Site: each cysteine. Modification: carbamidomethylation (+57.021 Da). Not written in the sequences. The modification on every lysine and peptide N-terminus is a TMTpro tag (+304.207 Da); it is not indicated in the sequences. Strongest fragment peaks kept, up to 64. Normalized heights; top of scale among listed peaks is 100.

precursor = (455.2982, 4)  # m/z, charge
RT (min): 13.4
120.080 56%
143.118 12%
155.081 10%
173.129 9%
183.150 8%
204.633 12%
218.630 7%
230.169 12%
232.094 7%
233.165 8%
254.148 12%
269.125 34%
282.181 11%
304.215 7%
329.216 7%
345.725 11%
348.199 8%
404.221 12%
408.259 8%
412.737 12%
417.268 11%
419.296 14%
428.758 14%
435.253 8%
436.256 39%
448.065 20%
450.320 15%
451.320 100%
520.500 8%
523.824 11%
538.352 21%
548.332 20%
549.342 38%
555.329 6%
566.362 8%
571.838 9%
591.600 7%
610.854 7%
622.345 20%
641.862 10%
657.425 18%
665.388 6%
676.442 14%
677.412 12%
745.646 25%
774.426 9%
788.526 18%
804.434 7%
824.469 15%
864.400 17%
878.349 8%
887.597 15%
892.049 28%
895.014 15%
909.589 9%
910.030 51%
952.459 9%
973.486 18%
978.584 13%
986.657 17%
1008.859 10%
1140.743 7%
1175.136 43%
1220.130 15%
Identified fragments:
  451.320 y1 +K
  788.526 b5
  887.597 b6 +V
  986.657 b7 +V
  1140.743 b9 +PG
  408.259 y6-17(2+)
  657.425 b4-18
Match: LGLSLVVPGGGIK
Reliability: 90%
Calculated monoisotopic mass: 1817.1636 Da | Cleavages seen: 5 of 12 | Source protein: Gamma-soluble NSF attachment protein (NAPG, Q99747) | Residues: 269-281 | Organism: Homo sapiens | Neutral mass: 1817.164 Da | Residues whose order the peaks leave open: L1-L5, P8-G9, G10-I12

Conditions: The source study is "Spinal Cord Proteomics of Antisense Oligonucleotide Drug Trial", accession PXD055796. Biological source: Homo sapiens. Experimental condition: run type: fraction series; material: spinal cord tissue; extract: high-pH reversed-phase peptide fraction; fraction: 55. Cleavage enzyme: trypsin. Fragmentation was carried out by HCD, with Orbitrap Astral as the instrument.